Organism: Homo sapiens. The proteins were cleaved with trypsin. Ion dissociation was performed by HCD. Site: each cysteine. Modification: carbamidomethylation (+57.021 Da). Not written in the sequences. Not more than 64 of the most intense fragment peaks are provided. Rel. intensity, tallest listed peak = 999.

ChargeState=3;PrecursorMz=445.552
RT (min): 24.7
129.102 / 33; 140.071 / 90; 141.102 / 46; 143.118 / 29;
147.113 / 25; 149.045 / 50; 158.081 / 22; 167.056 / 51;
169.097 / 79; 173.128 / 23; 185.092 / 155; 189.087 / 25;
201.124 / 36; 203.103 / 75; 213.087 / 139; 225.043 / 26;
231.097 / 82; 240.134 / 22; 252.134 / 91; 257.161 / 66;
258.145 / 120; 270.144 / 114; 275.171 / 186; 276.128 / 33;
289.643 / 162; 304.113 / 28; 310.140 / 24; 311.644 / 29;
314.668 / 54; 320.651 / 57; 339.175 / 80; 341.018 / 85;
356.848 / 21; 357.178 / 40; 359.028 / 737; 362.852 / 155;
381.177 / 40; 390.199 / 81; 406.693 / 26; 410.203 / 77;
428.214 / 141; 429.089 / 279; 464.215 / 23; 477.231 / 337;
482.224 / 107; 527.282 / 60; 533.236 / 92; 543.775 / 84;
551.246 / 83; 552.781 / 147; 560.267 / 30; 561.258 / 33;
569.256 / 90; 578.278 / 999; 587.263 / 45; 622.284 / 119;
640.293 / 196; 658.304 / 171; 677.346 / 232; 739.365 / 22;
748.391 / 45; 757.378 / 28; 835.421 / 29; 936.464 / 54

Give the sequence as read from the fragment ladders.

Precursor m/z = 445.552, charge = 3+, neutral mass = 1333.634 Da.

Series: y; read from: C-terminus; start: water plus a proton (19.018):
y1 147.113: +128.095 = K
y2 275.171: +128.058 = Q
y3 390.199: +115.028 = D
y4 477.231: +87.032 = S
y5 578.278: +101.047 = T
y6 677.346: +99.068 = V
y8 835.421: +158.075 = a gap (could be A + S, or G + T, in either order)
y9 936.464: +101.043 = T
Delta (MH+ - last y): 398.18 = an unresolved gap

b series, read from the N-terminus, starting from a proton (1.007):
b2 231.097: +230.090 = a gap (could be E + T, or M + V, in either order)
b ion 587.263: +356.166 = an unresolved gap
b ion 658.304: +71.041 = A
b ion 757.378: +99.074 = V

b 231.097 plus y 936.464 differs from the neutral mass plus two protons by 168.09 = a gap (could be A + P, in either order)
b 587.263 plus y 835.421 differs from the neutral mass plus two protons by 87.04 = S

What the steps support is [230.090][168.09]TSAVTSDQK; they leave the rest open.

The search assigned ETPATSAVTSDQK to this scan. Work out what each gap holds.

Gap 230.090 -> ET (230.090)
Gap 168.09 -> PA (168.090)
The whole peptide comes to 1333.636 Da, against 1333.634 measured.

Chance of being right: 99%
Matched peaks: {"147.113": "y1", "275.171": "y2", "390.199": "y3", "477.231": "y4", "578.278": "y5", "289.643": "y5(2+)", "677.346": "y6", "339.175": "y6(2+)", "835.421": "y8", "936.464": "y9", "552.781": "y11(2+)", "231.097": "b2", "587.263": "b6", "658.304": "b7", "757.378": "b8", "129.102": "y1-18", "257.161": "y2-18", "258.145": "y2-17", "560.267": "y5-18", "543.775": "y11-18(2+)", "213.087": "b2-18", "310.140": "b3-18", "381.177": "b4-18", "482.224": "b5-18", "569.256": "b6-18", "640.293": "b7-18", "739.365": "b8-18", "203.103": "a2", "141.102": "int PA-28", "169.097": "int PA", "173.128": "int VT-28", "189.087": "int TS", "201.124": "int VT", "252.134": "int TPA-18", "270.144": "int TPA", "304.113": "int TSD", "357.178": "int PATS", "428.214": "int PATSA", "527.282": "int PATSAV"}